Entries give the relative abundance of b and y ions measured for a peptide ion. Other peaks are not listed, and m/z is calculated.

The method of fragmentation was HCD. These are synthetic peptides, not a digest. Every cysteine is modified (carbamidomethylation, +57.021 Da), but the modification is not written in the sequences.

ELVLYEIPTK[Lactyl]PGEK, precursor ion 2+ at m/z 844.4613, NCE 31
mz: 147.113 intensity: 23.4 label: y(1)
mz: 243.134 intensity: 77.5 label: b(2)
mz: 276.155 intensity: 10.0 label: y(2)
mz: 342.202 intensity: 61.4 label: b(3)
mz: 430.230 intensity: 82.6 label: y(4)
mz: 535.790 intensity: 3.8 label: y(9)++
mz: 630.346 intensity: 10.5 label: y(5)
mz: 731.393 intensity: 13.0 label: y(6)
mz: 828.446 intensity: 100.0 label: y(7)
mz: 860.476 intensity: 2.3 label: b(7)
mz: 941.530 intensity: 24.6 label: y(8)
mz: 1070.573 intensity: 17.8 label: y(9)
mz: 1233.636 intensity: 34.3 label: y(10)
mz: 1346.720 intensity: 21.5 label: y(11)
mz: 1445.789 intensity: 7.7 label: y(12)
mz: 1541.810 intensity: 0.6 label: b(13)

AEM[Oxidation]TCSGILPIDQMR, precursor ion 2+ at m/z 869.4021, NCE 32
mz: 175.119 intensity: 29.4 label: y(1)
mz: 201.087 intensity: 11.1 label: b(2)
mz: 306.159 intensity: 3.2 label: y(2)
mz: 348.122 intensity: 19.0 label: b(3)
mz: 434.218 intensity: 18.8 label: y(3)
mz: 449.170 intensity: 8.2 label: b(4)
mz: 549.245 intensity: 14.3 label: y(4)
mz: 662.329 intensity: 5.6 label: y(5)
mz: 759.382 intensity: 100.0 label: y(6)
mz: 866.338 intensity: 1.4 label: b(8)
mz: 872.466 intensity: 40.4 label: y(7)
mz: 985.550 intensity: 4.6 label: y(8)
mz: 1042.571 intensity: 24.4 label: y(9)
mz: 1076.475 intensity: 2.0 label: b(10)
mz: 1129.603 intensity: 24.5 label: y(10)
mz: 1289.634 intensity: 0.3 label: y(11)
mz: 1390.682 intensity: 1.0 label: y(12)
mz: 1432.645 intensity: 0.4 label: b(13)

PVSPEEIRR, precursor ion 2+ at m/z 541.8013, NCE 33
mz: 175.119 intensity: 20.8 label: y(1)
mz: 197.128 intensity: 25.3 label: b(2)
mz: 284.160 intensity: 20.8 label: b(3)
mz: 799.442 intensity: 18.2 label: y(6)
mz: 886.474 intensity: 100.0 label: y(7)
mz: 985.543 intensity: 19.2 label: y(8)

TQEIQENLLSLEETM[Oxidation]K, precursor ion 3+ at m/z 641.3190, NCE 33
mz: 147.113 intensity: 54.1 label: y(1)
mz: 230.114 intensity: 41.6 label: b(2)
mz: 294.148 intensity: 19.4 label: y(2)
mz: 359.156 intensity: 38.8 label: b(3)
mz: 395.196 intensity: 22.5 label: y(3)
mz: 472.240 intensity: 27.7 label: b(4)
mz: 524.238 intensity: 25.6 label: y(4)
mz: 600.299 intensity: 23.0 label: b(5)
mz: 653.281 intensity: 44.1 label: y(5)
mz: 729.341 intensity: 18.5 label: b(6)
mz: 766.365 intensity: 28.6 label: y(6)
mz: 843.384 intensity: 41.7 label: b(7)
mz: 853.397 intensity: 100.0 label: y(7)
mz: 956.468 intensity: 29.3 label: b(8)
mz: 966.481 intensity: 38.5 label: y(8)
mz: 1079.565 intensity: 5.5 label: y(9)

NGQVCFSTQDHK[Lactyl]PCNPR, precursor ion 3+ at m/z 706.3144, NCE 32
mz: 172.072 intensity: 14.3 label: b(2)
mz: 175.119 intensity: 16.3 label: y(1)
mz: 272.172 intensity: 100.0 label: y(2)
mz: 300.130 intensity: 2.1 label: b(3)
mz: 386.215 intensity: 7.3 label: y(3)
mz: 662.807 intensity: 0.7 label: y(10)++
mz: 779.857 intensity: 0.5 label: y(12)++
mz: 793.330 intensity: 1.0 label: b(7)
mz: 843.414 intensity: 3.8 label: y(6)
mz: 973.436 intensity: 9.1 label: y(15)++
mz: 980.473 intensity: 0.5 label: y(7)
mz: 1022.436 intensity: 25.0 label: b(9)
mz: 1324.606 intensity: 1.0 label: y(10)

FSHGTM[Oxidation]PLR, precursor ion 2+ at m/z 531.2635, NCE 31
mz: 175.119 intensity: 37.9 label: y(1)
mz: 235.108 intensity: 5.7 label: b(2)
mz: 288.203 intensity: 0.8 label: y(2)
mz: 339.139 intensity: 2.1 label: b(6)++
mz: 372.167 intensity: 21.8 label: b(3)
mz: 385.256 intensity: 11.8 label: y(3)
mz: 387.666 intensity: 2.7 label: b(7)++
mz: 414.213 intensity: 86.9 label: y(7)++
mz: 429.188 intensity: 5.6 label: b(4)
mz: 457.729 intensity: 23.4 label: y(8)++
mz: 530.236 intensity: 1.8 label: b(5)
mz: 532.291 intensity: 100.0 label: y(4)
mz: 633.339 intensity: 12.3 label: y(5)
mz: 677.271 intensity: 6.4 label: b(6)
mz: 690.360 intensity: 39.6 label: y(6)
mz: 774.324 intensity: 0.6 label: b(7)
mz: 827.419 intensity: 6.3 label: y(7)
mz: 887.408 intensity: 1.7 label: b(8)
mz: 914.451 intensity: 2.7 label: y(8)

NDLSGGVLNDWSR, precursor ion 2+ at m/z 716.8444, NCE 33
mz: 175.119 intensity: 16.3 label: y(1)
mz: 230.077 intensity: 10.3 label: b(2)
mz: 343.161 intensity: 3.6 label: b(3)
mz: 430.193 intensity: 9.9 label: b(4)
mz: 487.215 intensity: 21.9 label: b(5)
mz: 602.309 intensity: 5.2 label: y(11)++
mz: 946.474 intensity: 15.7 label: y(8)
mz: 1003.496 intensity: 100.0 label: y(9)
mz: 1203.612 intensity: 1.4 label: y(11)
mz: 1318.639 intensity: 1.3 label: y(12)

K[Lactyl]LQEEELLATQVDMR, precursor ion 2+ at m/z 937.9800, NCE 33
mz: 175.119 intensity: 100.0 label: y(1)
mz: 306.159 intensity: 83.1 label: y(2)
mz: 314.207 intensity: 31.5 label: b(2)
mz: 442.266 intensity: 39.8 label: b(3)
mz: 648.313 intensity: 28.1 label: y(5)
mz: 749.361 intensity: 57.8 label: y(6)
mz: 820.398 intensity: 99.2 label: y(7)
mz: 829.394 intensity: 15.1 label: b(6)
mz: 933.482 intensity: 80.2 label: y(8)
mz: 1046.566 intensity: 45.2 label: y(9)
mz: 1175.609 intensity: 45.2 label: y(10)
mz: 1304.651 intensity: 43.9 label: y(11)
mz: 1433.694 intensity: 57.9 label: y(12)
mz: 1561.753 intensity: 40.8 label: y(13)

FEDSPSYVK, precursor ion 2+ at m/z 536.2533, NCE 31
mz: 147.113 intensity: 46.4 label: y(1)
mz: 246.181 intensity: 12.1 label: y(2)
mz: 277.118 intensity: 43.7 label: b(2)
mz: 297.168 intensity: 4.8 label: y(5)++
mz: 340.684 intensity: 0.2 label: y(6)++
mz: 392.145 intensity: 11.4 label: b(3)
mz: 409.245 intensity: 8.6 label: y(3)
mz: 462.719 intensity: 2.5 label: y(8)++
mz: 479.177 intensity: 1.8 label: b(4)
mz: 496.277 intensity: 4.6 label: y(4)
mz: 576.230 intensity: 0.4 label: b(5)
mz: 593.329 intensity: 37.7 label: y(5)
mz: 663.262 intensity: 0.9 label: b(6)
mz: 680.361 intensity: 34.9 label: y(6)
mz: 795.388 intensity: 100.0 label: y(7)
mz: 924.431 intensity: 38.0 label: y(8)

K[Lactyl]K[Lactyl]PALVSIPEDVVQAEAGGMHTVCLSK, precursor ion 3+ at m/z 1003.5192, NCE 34
mz: 147.113 intensity: 14.6 label: y(1)
mz: 234.145 intensity: 17.0 label: y(2)
mz: 347.229 intensity: 5.7 label: y(3)
mz: 401.239 intensity: 100.0 label: b(2)
mz: 498.292 intensity: 6.9 label: b(3)
mz: 569.329 intensity: 16.3 label: b(4)
mz: 682.413 intensity: 15.9 label: b(5)
mz: 781.482 intensity: 16.7 label: b(6)
mz: 868.514 intensity: 6.6 label: b(7)
mz: 981.598 intensity: 16.9 label: b(8)
mz: 1017.541 intensity: 19.0 label: b(19)++
mz: 1032.496 intensity: 5.8 label: y(9)
mz: 1089.518 intensity: 12.6 label: y(10)